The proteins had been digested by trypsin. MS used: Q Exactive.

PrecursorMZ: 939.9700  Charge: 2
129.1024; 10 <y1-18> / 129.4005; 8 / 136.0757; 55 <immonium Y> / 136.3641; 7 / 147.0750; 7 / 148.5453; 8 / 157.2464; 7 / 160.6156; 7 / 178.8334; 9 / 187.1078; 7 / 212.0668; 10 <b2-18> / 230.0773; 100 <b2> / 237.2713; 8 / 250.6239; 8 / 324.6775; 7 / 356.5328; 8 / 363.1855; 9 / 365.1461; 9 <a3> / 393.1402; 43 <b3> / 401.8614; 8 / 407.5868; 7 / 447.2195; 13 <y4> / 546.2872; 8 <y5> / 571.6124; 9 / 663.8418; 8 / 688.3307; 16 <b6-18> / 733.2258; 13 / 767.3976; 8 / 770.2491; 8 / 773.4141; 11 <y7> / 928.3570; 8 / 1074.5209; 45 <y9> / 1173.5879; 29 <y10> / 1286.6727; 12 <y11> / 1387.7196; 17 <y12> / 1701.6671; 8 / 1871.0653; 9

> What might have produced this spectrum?
DNYVTIVWDNIVEGNK
Estimated confidence: secure, 99%

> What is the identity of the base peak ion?
m/z 230.0773 is identified as b2, representing the first 2 residues (DN), charge 1+.

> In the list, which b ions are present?
b2 and b3.